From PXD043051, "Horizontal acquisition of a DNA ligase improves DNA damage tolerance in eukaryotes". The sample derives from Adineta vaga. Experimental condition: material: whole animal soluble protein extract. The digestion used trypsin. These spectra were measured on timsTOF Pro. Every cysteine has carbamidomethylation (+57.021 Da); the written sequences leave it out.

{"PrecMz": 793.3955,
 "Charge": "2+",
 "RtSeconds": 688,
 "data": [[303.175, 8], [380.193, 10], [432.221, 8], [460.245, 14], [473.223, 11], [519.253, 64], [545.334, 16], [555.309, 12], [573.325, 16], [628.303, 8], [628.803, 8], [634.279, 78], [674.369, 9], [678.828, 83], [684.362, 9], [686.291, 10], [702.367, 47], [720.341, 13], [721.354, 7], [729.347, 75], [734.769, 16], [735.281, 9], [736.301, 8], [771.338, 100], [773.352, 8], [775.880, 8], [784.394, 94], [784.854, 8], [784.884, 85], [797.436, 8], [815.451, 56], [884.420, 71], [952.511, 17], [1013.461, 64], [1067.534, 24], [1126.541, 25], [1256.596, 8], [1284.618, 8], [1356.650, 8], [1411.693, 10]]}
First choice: KTTELELHDSEQR
Confidence: 99%
Modifications: none
Elemental formula: C65H108N20O26
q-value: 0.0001
Fragment assignments: y2 at 303.18, ELH internal at 380.19, y3 at 432.22, b4 at 460.25, TELE internal at 473.22, y4 at 519.25, b5-H2O at 555.31, b5 at 573.33, y10++ at 628.30, y10++ isotope at 628.80, y5 at 634.28, a6 at 674.37, y11++ at 678.83, b6-H2O at 684.36, b6 at 702.37, y12-H2O++ at 720.34, y12++ at 729.35, y6 at 771.34, precursor-H2O++ at 784.39, precursor-NH3++ at 784.88, b7-H2O at 797.44, b7 at 815.45, y7 at 884.42, b8 at 952.51, y8 at 1013.46, b9 at 1067.53, y9 at 1126.54, y11 at 1356.65, b12 at 1411.69